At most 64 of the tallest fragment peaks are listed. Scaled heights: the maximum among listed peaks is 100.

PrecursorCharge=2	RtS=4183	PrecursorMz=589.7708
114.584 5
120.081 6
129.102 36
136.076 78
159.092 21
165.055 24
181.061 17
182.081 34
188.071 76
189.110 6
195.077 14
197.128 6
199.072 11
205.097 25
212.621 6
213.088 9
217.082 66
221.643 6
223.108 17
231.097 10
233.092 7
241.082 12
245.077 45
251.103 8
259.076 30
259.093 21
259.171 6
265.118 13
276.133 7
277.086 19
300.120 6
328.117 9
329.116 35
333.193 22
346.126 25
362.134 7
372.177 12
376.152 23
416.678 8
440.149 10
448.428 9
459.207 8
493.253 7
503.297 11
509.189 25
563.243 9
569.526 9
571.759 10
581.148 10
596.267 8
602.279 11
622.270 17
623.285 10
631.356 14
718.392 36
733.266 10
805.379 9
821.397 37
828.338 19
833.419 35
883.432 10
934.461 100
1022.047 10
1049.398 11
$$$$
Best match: DETDSGAGLKW
Probability correct: 0.99
Modifications: none
Molecular formula: C50H75N13O20
Theoretical neutral mass: 1177.5251 Da
Error: +1.6 ppm
Intensity explained: 35%
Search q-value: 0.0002
Organism: Homo sapiens
Measured neutral mass: 1177.527 Da
Marked peaks:
- 159.09: imm. W
- 205.10: y1
- 217.08: a2
- 245.08: b2
- 328.12: b3-H2O
- 333.19: y2
- 346.13: b3
- 503.30: y4
- 631.36: y6
- 718.39: y7
- 733.27: b8
- 828.34: b9-H2O
- 833.42: y8
- 934.46: y9

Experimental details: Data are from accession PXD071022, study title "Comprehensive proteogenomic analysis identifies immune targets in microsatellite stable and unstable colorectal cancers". Organism(s): Homo sapiens. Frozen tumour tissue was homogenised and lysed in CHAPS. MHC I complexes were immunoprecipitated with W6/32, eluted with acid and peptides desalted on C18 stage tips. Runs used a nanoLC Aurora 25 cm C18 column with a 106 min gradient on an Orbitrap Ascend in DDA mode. Experimental condition: material: primary tumor tissue (colon); clinical group: colorectal signet ring cell carcinoma; extract: HLA class I peptides (W6/32 immunoprecipitation). The spectra come from peptides that were not subjected to protease digestion. The instrument used was Orbitrap Ascend.